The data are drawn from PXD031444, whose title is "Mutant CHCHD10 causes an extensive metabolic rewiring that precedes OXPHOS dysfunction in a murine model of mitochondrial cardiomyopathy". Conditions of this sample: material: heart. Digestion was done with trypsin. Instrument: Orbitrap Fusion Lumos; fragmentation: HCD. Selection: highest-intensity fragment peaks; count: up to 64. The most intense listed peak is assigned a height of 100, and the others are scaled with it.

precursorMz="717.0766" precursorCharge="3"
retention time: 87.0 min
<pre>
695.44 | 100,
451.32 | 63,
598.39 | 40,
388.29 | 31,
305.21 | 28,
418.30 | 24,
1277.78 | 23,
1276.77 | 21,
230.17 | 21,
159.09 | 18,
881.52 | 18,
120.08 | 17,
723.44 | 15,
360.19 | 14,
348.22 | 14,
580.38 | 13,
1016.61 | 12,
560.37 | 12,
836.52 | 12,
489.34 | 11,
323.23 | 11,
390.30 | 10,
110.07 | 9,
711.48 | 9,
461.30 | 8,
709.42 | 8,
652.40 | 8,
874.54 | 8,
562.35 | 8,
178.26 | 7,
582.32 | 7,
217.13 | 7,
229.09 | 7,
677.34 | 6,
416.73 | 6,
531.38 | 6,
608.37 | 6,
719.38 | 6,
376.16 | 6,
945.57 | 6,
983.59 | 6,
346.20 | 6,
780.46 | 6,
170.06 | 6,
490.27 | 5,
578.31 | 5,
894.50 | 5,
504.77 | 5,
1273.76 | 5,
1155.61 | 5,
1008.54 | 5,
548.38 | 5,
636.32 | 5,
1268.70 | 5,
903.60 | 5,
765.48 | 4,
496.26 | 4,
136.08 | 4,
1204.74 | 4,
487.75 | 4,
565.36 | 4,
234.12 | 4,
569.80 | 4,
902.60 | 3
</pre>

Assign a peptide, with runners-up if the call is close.
* FK[TMTpro]EANNFLWPFK[TMTpro], 99%

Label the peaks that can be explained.
imm F	120.08
imm W	159.09
NN internal	229.09
tag ion	305.21
y3++	348.22
NNF internal	376.16
y1	451.32
b6-NH3++	496.26
b6++	504.77
K[TMTpro]E internal	562.35
b7-NH3++	569.80
b7++	578.31
b2	580.38
y2	598.39
y3	695.44
b3	709.42
b9-NH3++	719.38
b4	780.46
y4	881.52
b5	894.50
b6	1008.54
b7	1155.61
b8	1268.70

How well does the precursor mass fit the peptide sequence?
The mass error is +2.9 ppm, as the calculated m/z is 717.0745.

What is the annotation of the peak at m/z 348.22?
The signal at m/z 348.22 corresponds to y3++, namely the last 3 residues (PFK), charge 2+.